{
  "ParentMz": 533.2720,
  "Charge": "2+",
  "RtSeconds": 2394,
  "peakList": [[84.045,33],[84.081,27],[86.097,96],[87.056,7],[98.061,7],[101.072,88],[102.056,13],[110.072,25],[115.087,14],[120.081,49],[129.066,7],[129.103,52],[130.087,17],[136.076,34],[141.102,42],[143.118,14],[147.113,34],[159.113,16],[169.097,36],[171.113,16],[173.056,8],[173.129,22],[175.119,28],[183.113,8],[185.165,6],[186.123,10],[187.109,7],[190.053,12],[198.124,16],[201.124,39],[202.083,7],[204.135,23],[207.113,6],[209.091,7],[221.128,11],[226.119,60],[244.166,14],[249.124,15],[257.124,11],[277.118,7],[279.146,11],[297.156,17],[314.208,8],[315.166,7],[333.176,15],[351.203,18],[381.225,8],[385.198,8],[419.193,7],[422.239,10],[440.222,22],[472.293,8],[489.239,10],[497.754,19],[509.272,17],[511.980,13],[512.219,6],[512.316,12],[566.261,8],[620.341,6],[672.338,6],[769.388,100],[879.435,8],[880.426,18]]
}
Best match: APQPYSAFGK
Match confidence: 99%
PTMs: none | Molecular formula: C50H72N12O14 | Calculated mass: 1064.5291 Da | Share of listed intensity explained: 56% | Source protein: Uncharacterized protein (Esi_0023_0017, D8LIT5) | Protein positions: 114-123 | Residues the ladder does not order: none
Assigned peaks:
mz,ion
84.045,imm Q-NH3
84.081,imm K-NH3
101.072,imm Q
120.081,imm F
129.103,y1-H2O
130.087,y1-NH3
136.076,imm Y
141.102,a2
147.113,y1
169.097,b2
186.123,y2-H2O
187.109,y2-NH3
204.135,y2
279.146,b3-H2O
297.156,b3
351.203,y3
385.198,y7++
419.193,int PYSA
422.239,y4
440.222,y8-H2O++
489.239,y9-NH3++
497.754,y9++
509.272,y5
566.261,int PYSAF
672.338,y6
769.388,y7
879.435,y8-H2O
880.426,y8-NH3

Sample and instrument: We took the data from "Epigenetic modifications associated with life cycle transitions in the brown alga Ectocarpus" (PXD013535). The analysed material came from Ectocarpus siliculosus. Recorded for this sample: strain: Ec32; material: histones from isolated nuclei; extract: acid-extracted histones, SDS-PAGE gel band, protease digest. Proteins were cut into peptides with trypsin. The spectra come from Q Exactive HF-X, and fragmentation was by HCD.